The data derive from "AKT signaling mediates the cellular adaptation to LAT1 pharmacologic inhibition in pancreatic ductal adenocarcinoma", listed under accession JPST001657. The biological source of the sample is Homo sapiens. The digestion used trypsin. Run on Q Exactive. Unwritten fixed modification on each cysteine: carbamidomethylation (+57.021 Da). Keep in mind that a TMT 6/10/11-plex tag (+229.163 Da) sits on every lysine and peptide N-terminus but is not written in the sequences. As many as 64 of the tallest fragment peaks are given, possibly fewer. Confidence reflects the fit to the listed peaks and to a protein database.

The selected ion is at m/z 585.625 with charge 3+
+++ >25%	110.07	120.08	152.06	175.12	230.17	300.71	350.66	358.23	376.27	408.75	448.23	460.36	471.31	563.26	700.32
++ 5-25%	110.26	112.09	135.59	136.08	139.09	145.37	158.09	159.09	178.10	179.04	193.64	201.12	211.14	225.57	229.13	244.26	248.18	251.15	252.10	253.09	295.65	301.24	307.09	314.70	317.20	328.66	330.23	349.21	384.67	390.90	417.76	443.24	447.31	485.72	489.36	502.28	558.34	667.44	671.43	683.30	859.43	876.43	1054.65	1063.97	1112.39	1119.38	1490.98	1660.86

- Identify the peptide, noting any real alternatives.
  RLES[+79.9663]FLHDSWR
Match probability: 99%

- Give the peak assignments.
  y1 175.12
y3 448.23
y4 563.26
y5 700.32
y5 2+ 350.66
b1 2+ 193.64
b3 2+ 314.70
y1-NH3 158.09
b4-H3PO4 2+ 349.21
imm(H) 110.07
imm(R-NH3) 112.09
imm(F) 120.08
imm(W) 159.09
whole tag 230.17